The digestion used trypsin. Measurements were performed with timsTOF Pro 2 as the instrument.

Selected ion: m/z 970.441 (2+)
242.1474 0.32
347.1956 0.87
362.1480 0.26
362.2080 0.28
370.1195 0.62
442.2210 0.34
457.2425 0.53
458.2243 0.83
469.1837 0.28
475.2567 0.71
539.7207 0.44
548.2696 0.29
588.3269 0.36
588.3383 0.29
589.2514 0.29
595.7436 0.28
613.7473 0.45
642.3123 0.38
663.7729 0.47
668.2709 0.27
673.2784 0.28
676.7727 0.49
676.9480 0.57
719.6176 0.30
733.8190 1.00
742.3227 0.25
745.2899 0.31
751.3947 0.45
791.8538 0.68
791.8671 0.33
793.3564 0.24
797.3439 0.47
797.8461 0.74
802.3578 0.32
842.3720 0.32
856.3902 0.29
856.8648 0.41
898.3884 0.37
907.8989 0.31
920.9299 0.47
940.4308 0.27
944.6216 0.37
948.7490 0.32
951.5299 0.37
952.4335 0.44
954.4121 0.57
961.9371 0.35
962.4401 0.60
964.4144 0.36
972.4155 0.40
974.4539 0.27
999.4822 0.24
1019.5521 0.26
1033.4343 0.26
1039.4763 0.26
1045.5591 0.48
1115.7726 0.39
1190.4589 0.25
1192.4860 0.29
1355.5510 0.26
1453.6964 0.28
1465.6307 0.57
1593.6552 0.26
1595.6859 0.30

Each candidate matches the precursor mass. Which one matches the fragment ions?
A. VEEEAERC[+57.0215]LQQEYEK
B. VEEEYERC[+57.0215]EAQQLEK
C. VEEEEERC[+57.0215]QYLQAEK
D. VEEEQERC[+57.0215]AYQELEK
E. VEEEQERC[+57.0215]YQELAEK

Choice C, VEEEEERC[+57.0215]QYLQAEK.

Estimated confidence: very strong
Annotated peaks:
ion	m/z
y3+ +AEK	347.1956
y4+ +Q	475.2567
y5+ +L	588.3383
y6+ +Y	751.3947
y8+ +C[+57.0215]Q	1039.4763
y11+ +EER	1453.6964
y12++ +E	791.8671
y13++ +E	856.3902
b6+	745.2899
b10++	676.7727
b11+ +L	1465.6307
b12+ +Q	1593.6552
b12++	797.3439
y4-H2O+	457.2425
y4-NH3+	458.2243
b4-H2O+	469.1837
b10-NH3++	668.2709
precursor-NH3++	961.9371
b12++ isotope	797.8461
precursor-NH3++ isotope	962.4401